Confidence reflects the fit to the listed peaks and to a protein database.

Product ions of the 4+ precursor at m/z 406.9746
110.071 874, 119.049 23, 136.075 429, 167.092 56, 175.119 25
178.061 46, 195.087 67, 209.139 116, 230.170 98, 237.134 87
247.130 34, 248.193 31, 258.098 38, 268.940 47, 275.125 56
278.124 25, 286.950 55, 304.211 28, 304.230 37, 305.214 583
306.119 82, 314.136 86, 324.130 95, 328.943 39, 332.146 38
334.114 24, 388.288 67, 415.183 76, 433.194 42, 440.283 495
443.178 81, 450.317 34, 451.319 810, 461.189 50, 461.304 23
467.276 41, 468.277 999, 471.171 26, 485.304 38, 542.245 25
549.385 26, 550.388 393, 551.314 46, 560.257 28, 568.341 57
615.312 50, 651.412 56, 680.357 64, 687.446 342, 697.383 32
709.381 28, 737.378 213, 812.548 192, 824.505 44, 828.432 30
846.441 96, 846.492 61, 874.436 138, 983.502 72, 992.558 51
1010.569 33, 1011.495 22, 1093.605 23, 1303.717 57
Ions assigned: 110.071 is Imm-H; 136.075 is Imm-Y; 167.092 is internal GH-28; 195.087 is internal GH; 209.139 is internal HV-28; 237.134 is internal HV; 247.130 is internal HH-28; 275.125 is internal HH; 305.214 is whole tag; 306.119 is internal EGH-18; 324.130 is internal EGH; 332.146 is internal GHH; 440.283 is a1; 451.319 is y1; 461.189 is internal EGHH; 468.277 is b1; 550.388 is y2; 551.314 is b2-64; 615.312 is b2; 680.357 is b3-64; 687.446 is y3; 737.378 is b4-64; 824.505 is y4; 874.436 is b5-64; 992.558 is y6-18; 1010.569 is y6; 1011.495 is b6-64; 1093.605 is y7-64
Call: (tmtpro)-YM(ox)EGHHVK(tmtpro) (99%)
Chemical formula: C60[13C]14H115N15[15N]4O19S | Monoisotopic mass: 1623.8688 Da | Precursor neutral mass: 1623.869 Da

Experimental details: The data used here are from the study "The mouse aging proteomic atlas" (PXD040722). Sample from Mus musculus. Sample details: strain: C57BL/6J; genotype: wild type; mixed in run: ages 6, 15, 24 and 30 months. Digested with trypsin. Instrument used: Orbitrap Fusion Lumos.